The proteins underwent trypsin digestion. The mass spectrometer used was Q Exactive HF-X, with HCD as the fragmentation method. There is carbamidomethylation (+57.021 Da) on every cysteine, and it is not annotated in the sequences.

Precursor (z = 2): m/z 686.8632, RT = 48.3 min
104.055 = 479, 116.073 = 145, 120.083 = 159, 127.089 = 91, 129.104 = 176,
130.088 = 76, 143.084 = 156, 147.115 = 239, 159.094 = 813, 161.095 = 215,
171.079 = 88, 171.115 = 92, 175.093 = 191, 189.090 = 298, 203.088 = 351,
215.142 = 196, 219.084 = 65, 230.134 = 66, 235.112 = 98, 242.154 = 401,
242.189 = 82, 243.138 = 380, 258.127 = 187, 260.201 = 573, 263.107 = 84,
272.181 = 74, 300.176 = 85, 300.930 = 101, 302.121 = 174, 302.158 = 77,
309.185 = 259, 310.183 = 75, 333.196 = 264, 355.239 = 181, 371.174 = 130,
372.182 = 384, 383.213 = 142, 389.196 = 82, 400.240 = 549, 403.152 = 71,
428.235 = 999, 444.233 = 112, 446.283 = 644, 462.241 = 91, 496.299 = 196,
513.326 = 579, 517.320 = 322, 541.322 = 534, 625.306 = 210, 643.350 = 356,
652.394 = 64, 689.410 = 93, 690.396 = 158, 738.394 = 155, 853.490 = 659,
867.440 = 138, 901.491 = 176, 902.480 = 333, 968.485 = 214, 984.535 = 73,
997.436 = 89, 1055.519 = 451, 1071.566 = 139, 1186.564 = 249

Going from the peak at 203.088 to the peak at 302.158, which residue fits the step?
Measured gap 99.070 versus residue mass 99.068: a match to valine (V).

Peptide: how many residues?
The peptide is 13 residues long.

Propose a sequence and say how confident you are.
AMVSMPLPEGNVK
Match confidence: firm
Other possibilities: none

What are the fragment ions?
y8 (853.490), imm(M) (104.055), y6 (643.350), b2 (203.088), y1 (147.115), a2 (175.093), y1-H2O (129.104), y10 (1071.566), b3 (302.158), y1-NH3 (130.088), y9 (984.535)
Apparently also in the isolation window: STMSTEIYEWK, 2+, precursor 687.83. Ions: b2 (189.090), y2 (333.196), y3 (462.241), y4 (625.306), y5 (738.394), y6 (867.440), y7 (968.485), y8 (1055.519), y9 (1186.564)